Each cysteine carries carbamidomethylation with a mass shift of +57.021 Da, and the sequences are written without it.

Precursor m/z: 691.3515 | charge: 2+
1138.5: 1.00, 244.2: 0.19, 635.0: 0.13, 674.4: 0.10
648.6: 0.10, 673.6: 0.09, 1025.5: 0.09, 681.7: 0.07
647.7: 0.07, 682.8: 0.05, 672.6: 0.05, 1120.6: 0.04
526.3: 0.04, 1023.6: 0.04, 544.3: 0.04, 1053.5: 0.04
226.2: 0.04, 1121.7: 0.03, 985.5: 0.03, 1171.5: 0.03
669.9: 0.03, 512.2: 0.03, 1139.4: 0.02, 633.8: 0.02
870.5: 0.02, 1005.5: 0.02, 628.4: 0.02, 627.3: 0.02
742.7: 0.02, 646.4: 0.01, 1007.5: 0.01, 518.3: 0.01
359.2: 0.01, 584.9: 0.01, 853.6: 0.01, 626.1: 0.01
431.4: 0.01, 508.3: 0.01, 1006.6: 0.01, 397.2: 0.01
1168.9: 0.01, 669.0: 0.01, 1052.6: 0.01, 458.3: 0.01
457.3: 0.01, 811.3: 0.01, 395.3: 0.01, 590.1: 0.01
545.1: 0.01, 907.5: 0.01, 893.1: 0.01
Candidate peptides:
#1 LPGEDQNGLVDPK (99%)
Precursor mass error: -0.0 ppm
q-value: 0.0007
Neutral mass: 1380.688 Da
Ion assignments: 226.2 is y2-H2O, 244.2 is y2, 359.2 is y3, 512.2 is b5, 628.4 is y6, 635.0 is y12++, 811.3 is b8, 870.5 is y8, 985.5 is y9, 1005.5 is b10-H2O, 1023.6 is b10, 1120.6 is b11-H2O, 1121.7 is b11-H2O isotope, 1138.5 is b11, 1139.4 is b11 isotope, 1171.5 is y11

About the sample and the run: This one is from Mus musculus. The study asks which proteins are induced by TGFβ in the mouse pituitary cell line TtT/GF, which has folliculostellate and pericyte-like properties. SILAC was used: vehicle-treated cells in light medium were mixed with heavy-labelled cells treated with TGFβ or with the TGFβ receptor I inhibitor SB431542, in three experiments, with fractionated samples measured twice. Protease: trypsin. Recorded on LTQ Orbitrap. Fragments were measured at unit resolution, so match them within 0.5 m/z.